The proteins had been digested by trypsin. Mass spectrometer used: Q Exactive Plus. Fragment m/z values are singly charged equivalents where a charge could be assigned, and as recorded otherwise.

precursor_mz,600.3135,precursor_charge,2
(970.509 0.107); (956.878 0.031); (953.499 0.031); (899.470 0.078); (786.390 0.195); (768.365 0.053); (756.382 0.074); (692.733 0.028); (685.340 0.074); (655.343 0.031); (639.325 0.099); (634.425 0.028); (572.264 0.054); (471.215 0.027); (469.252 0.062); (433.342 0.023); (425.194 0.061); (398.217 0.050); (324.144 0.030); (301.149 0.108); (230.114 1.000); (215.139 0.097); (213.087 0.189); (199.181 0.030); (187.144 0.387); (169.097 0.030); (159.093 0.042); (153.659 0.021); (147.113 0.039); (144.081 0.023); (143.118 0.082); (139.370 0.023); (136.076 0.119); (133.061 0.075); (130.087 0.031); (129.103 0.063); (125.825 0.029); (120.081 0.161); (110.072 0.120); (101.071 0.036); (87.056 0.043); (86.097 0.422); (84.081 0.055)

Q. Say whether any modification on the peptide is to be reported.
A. Negative.

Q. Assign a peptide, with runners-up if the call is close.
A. TLTWHFIAPN
Assignment confidence: 98%
Not ruled out: -

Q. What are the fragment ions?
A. 86.097 = imm L/I; 87.056 = imm N; 110.072 = imm H; 120.081 = imm F; 133.061 = y1; 159.093 = imm W; 169.097 = AP internal; 187.144 = a2; 213.087 = y2-NH3; 215.139 = b2; 230.114 = y2; 301.149 = y3; 324.144 = WH internal; 398.217 = HFI internal; 425.194 = TWH internal; 469.252 = HFIA internal; 471.215 = WHF internal; 572.264 = TWHF internal; 639.325 = b5; 786.390 = b6; 899.470 = b7; 970.509 = b8

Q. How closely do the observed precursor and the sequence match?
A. The error is -0.9 ppm, given a calculated m/z of 600.3140.

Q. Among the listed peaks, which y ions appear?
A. y1, y2 and y3.